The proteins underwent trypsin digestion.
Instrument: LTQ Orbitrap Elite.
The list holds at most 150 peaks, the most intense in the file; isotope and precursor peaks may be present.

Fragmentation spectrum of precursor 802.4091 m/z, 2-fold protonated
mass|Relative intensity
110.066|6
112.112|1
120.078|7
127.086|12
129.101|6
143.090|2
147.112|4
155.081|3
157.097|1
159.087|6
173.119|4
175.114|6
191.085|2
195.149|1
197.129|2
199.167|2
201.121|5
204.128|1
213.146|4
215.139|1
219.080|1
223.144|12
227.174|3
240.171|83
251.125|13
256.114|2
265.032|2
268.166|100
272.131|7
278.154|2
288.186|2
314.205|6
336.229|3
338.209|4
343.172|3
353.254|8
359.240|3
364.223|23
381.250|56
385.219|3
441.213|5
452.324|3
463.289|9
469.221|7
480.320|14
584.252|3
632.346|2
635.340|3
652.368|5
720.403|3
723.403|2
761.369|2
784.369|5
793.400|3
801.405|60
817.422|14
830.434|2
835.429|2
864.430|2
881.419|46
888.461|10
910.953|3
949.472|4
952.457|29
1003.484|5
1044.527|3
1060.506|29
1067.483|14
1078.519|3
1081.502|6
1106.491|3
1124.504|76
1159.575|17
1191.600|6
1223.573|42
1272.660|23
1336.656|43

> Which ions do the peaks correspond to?
469.221 is y3, 584.252 is y4, 784.369 is y6, 881.419 is y7, 441.213 is y7 2+, 952.457 is y8, 1067.483 is y9, 1124.504 is y10, 1223.573 is y11, 1336.656 is y12, 155.081 is b1, 268.166 is b2, 381.250 is b3, 480.320 is b4, 652.368 is b6, 723.403 is b7, 817.422 is y7-CH4SO, 888.461 is y8-CH4SO, 1003.484 is y9-CH4SO, 1060.506 is y10-CH4SO, 1106.491 is y10-H2O, 1159.575 is y11-CH4SO, 1272.660 is y12-CH4SO, 364.223 is b3-NH3, 463.289 is b4-NH3, 635.340 is b6-NH3, 127.086 is a1, 240.171 is a2, 353.254 is a3, 452.324 is a4, 793.400 is precursor-H2O 2+, 129.101 is int VG-CO, 157.097 is int VG, 227.174 is int IL

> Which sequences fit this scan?
[Delta:H(2)C(2)]-QILVGDAPSLDM[Oxidation]FR
How sure: 90%

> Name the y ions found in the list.
y3, y4, y6, y7, y8, y9, y10, y11 and y12.

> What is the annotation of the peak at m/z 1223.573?
At m/z 1223.573: y11, corresponding to the last 11 residues (VGDAPSLDMFR), charge 1+.